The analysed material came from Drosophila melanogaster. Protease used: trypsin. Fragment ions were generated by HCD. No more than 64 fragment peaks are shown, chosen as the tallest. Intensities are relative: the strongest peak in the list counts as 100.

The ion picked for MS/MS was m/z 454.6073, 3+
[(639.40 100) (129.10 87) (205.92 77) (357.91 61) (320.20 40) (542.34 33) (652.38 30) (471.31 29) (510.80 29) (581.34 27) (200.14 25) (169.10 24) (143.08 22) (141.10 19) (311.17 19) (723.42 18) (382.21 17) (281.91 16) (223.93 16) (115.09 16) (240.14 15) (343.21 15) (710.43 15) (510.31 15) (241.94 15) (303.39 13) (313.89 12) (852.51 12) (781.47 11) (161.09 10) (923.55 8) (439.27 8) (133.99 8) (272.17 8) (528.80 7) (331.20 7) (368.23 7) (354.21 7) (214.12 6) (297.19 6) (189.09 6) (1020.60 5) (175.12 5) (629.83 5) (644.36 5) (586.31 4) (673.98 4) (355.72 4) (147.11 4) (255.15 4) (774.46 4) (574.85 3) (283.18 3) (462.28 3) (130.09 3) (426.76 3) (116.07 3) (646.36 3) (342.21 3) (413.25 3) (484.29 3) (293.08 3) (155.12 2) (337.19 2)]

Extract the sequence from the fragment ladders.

The precursor m/z of 454.6073 at charge 3+ translates to a neutral mass of 1360.800 Da.

Stepping through the y ions from the C-terminus, beginning from water plus a proton (19.018):
y1 175.12: +156.10 = R
y2 272.17: +97.05 = P
y3 343.21: +71.04 = A
y4 471.31: +128.10 = K
y5 542.34: +71.03 = A
y6 639.40: +97.06 = P
y7 710.43: +71.03 = A
y8 781.47: +71.04 = A
y9 852.51: +71.04 = A
y10 923.55: +71.04 = A
y11 1020.60: +97.05 = P
Remaining mass between the last y ion and MH+: 341.21 = residues not identified by this step

b ions read from the N-terminal end; the starting point is a proton (1.007):
b2 143.08: +142.07 = perhaps A + A
b3 214.12: +71.04 = A
b4 342.21: +128.09 = K
b5 439.27: +97.06 = P
b6 510.31: +71.04 = A
b7 581.34: +71.03 = A
b8 652.38: +71.04 = A
b9 723.42: +71.04 = A

So far the sequence reads {142.07}AKPAAAAPAKAPR, with masses in place of the unread parts.

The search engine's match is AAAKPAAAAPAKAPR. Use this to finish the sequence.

142.07 Da is AA, whose residues add up to 142.074.
Calculated mass 1360.794 Da; observed 1360.800 Da.

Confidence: secure, 99%
Fragment annotation: 115.09 -> a2 | 141.10 -> int PA-28 | 143.08 -> b2 | 169.10 -> int PA | 175.12 -> y1 | 200.14 -> int AK | 214.12 -> b3 | 240.14 -> int PAA | 255.15 -> y2-17 | 272.17 -> y2 | 297.19 -> int AKP | 311.17 -> int PAAA | 320.20 -> y6(2+) | 342.21 -> b4 | 343.21 -> y3 | 355.72 -> y7(2+) | 368.23 -> int AAKP | 382.21 -> int PAAAA | 426.76 -> y9(2+) | 439.27 -> b5 | 462.28 -> y10(2+) | 471.31 -> y4 | 510.31 -> b6 | 510.80 -> y11(2+) | 542.34 -> y5 | 574.85 -> y12(2+) | 581.34 -> b7 | 639.40 -> y6 | 652.38 -> b8 | 710.43 -> y7 | 723.42 -> b9 | 781.47 -> y8 | 852.51 -> y9 | 923.55 -> y10 | 1020.60 -> y11